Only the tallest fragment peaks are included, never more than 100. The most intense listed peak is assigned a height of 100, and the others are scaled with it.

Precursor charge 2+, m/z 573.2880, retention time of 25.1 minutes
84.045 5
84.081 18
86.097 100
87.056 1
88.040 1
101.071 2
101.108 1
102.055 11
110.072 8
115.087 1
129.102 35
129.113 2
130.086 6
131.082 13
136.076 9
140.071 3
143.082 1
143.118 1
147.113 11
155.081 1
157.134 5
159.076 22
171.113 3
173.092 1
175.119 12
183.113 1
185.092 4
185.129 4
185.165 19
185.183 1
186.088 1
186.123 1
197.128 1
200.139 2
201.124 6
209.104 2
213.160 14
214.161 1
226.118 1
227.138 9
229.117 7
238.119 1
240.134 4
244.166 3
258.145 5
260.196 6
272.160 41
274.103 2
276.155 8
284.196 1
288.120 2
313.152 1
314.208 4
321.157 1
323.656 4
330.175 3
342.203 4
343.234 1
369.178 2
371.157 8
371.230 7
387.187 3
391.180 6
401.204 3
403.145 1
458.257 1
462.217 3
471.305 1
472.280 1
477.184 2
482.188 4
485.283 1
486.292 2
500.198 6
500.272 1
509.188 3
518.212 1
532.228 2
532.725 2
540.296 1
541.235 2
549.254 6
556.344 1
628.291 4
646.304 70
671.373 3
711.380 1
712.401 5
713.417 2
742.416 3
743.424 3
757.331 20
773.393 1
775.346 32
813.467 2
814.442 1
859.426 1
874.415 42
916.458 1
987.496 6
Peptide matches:
1) SAIVEPSADEK (0.99)
Modifications: none
Chemical formula: C48H80N12O20
Matched intensity: 80%
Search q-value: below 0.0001
Taxon: Nasonia vitripennis
Neutral mass: 1144.561 Da
Stretches of unproven order: S1-A2
Assigned peaks: y_1 = 147.113, y_2 = 276.155, y_3 = 391.180, y_4 = 462.217, y_5 = 549.254, y_6 = 646.304, y_6^2 = 323.656, y_7 = 775.346, y_8 = 874.415, y_9 = 987.496, b_2 = 159.076, b_3 = 272.160, b_4 = 371.230, b_5 = 500.272, y_1-H2O = 129.102, y_1-NH3 = 130.086, y_2-H2O = 258.145, y_5-NH3 = 532.228, y_6-H2O = 628.291, y_7-H2O = 757.331, a_2 = 131.082, a_3 = 244.166, a_4 = 343.234, a_5 = 472.280, internal-AI-CO = 157.134, internal-PS = 185.092, internal-AI = 185.129, internal-IV-CO = 185.165, internal-VE-CO = 201.124, internal-IV = 213.160, internal-VE = 229.117, internal-SAD = 274.103, internal-AIV = 284.196, internal-IVE = 342.203, internal-PSAD = 371.157, internal-SADE = 403.145, internal-PSADE = 500.198, E-H2O immonium = 84.045, K-NH3 immonium = 84.081, L/I immonium = 86.097, D immonium = 88.040, K immonium = 101.108, E immonium = 102.055, internal-IV M+1 = 214.161

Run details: Species: Nasonia vitripennis. Digested with trypsin. Recorded on Q Exactive HF.